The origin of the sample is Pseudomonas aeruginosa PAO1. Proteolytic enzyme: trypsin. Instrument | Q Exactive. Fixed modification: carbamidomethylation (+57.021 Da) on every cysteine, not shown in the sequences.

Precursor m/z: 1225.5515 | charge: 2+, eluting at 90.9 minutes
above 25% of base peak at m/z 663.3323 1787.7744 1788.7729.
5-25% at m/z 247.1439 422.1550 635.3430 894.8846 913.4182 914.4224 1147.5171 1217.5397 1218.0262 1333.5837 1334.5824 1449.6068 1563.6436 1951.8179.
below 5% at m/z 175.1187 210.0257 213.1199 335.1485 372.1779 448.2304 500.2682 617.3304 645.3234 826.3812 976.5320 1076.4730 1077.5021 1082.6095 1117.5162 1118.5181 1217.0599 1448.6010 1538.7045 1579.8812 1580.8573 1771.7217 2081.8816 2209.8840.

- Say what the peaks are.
  175.1187 y1 +R | 335.1485 y2 +C | 448.2304 y3 +L | 826.3812 y7 | 913.4182 y8 +S | 1076.4730 y9 +Y | 1147.5171 y10 +A | 1333.5837 y12 +AD | 1448.6010 y13 +D | 500.2682 b4 | 663.3323 b5 +Y | 1117.5162 b9 | 1787.7744 b15 | 645.3234 b5-H2O | 372.1779 int. LEE | 422.1550 int. EEY | 914.4224 y8+i | 1118.5181 b9+i | 1334.5824 y12+i

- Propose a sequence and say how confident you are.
  KLEEYPQNDADAYSYSGALCR
Estimated probability: 0.99
Competing matches: none in contention

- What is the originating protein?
  PrkA AAA domain-containing protein (PA0588, Q9I5U9), residues 229 to 249.

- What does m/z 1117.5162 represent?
  The peak at m/z 1117.5162 is the ion b9, which here means the first 9 residues (KLEEYPQND), charge 1+.

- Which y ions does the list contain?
  y1, y2, y3, y7, y8, y9, y10, y12 and y13.

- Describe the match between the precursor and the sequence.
  The theoretical value, m/z 1225.5501, yields a relative error of +1.2 ppm.